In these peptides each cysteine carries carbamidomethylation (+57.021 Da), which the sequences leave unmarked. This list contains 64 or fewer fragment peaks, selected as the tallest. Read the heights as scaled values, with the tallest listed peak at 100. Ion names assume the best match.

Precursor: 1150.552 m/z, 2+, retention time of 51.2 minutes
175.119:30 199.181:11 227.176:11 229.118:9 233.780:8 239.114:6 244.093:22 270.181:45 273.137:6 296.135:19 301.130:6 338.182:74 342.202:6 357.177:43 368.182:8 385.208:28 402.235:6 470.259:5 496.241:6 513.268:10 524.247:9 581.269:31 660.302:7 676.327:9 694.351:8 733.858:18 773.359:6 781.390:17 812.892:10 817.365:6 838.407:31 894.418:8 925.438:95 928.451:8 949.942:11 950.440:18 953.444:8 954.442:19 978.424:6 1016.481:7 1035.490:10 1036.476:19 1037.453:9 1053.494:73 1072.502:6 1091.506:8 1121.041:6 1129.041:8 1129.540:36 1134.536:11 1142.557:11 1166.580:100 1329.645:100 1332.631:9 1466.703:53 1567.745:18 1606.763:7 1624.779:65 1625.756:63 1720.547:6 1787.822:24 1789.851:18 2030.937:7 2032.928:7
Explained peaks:
y1: 175.119
y2: 338.182
y4: 524.247
y5: 581.269
y6: 694.351
y7: 781.390
y8: 838.407
y9: 925.438
y10: 1053.494
y11: 1166.580
y12: 1329.645
y13: 1466.703
y13^2+: 733.858
y14: 1567.745
y15: 1624.779
y15^2+: 812.892
y16: 1787.822
y16^2+: 894.418
y18: 2030.937
y19^2+: 1072.502
b2: 270.181
b3: 385.208
b4: 513.268
b5: 676.327
b9: 1134.536
b14: 1606.763
y10-H2O: 1035.490
y10-NH3: 1036.476
y17-NH3^2+: 949.942
b4-NH3: 496.241
b7-NH3: 817.365
b8-H2O: 953.444
b8-NH3: 954.442
internal-ID: 229.118
internal-TH: 239.114
internal-DQ: 244.093
internal-HY-CO: 273.137
internal-GTH: 296.135
internal-HY: 301.130
internal-IDQ: 357.177
y17-NH3^2+ 13C: 950.440
Match: (carb)-LIDQYGTHYLQSGSLGGEYR
Assignment confidence: confident
Mods: carbamylation on the N-terminus
Molecular formula: C101H150N28O34
Monoisotopic mass: 2299.0869 Da
Intensity explained: 80%
Bond coverage: 18 of 19
Source protein: Complement component C7 (C7, P10643)

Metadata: Sample source (organism): Homo sapiens. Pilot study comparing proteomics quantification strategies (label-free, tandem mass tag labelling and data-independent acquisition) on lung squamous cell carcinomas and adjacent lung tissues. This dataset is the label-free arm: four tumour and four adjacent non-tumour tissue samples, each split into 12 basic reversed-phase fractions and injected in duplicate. Sample conditions: material: lung tissue; clinical group: adjacent non-tumor lung; method: label-free LC-MS/MS, Q Exactive, basic reversed-phase fractionation; fraction: bRPLC fraction 02. The proteins were cleaved with trypsin. How were the ions fragmented? By HCD.